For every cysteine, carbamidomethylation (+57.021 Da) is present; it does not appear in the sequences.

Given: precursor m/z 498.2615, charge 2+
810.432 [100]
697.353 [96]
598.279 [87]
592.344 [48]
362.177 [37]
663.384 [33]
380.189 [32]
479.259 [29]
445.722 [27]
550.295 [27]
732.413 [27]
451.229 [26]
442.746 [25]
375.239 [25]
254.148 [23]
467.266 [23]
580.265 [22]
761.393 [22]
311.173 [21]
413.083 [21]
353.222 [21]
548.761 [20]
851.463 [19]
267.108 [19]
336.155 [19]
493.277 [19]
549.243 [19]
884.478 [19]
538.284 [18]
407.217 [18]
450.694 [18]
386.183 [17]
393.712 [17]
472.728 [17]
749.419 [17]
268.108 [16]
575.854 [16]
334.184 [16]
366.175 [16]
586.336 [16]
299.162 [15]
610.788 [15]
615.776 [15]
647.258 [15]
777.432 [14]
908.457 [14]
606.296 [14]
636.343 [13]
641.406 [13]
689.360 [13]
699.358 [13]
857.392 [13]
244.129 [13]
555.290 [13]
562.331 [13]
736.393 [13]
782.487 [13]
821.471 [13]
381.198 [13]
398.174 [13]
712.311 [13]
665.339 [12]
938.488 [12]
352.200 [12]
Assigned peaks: 366.18 [int(VEH)], 451.23 [y4-H2O], 479.26 [int(LVEH)], 580.27 [y5-H2O], 598.28 [y5], 697.35 [y6], 777.43 [b7], 810.43 [y7]
Likeliest peptide: ANLVEHIAE, 95%
PTMs: none; Molecular formula: C43H70N12O15; Calculated monoisotopic mass: 994.5084 Da; Bonds covered: 4 of 8; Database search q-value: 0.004; From protein: DNA gyrase subunit A (gyrA, A0A0H3C8L4); Residues: 279-287; Species: Caulobacter vibrioides; Precursor neutral mass: 994.508 Da; Residues whose order the peaks leave open: A1-N2, E5-I7, A8-E9

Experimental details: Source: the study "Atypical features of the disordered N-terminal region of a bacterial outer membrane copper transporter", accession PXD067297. Sample source (organism): Caulobacter vibrioides NA1000. The sample was digested using trypsin. Recorded on timsTOF Pro.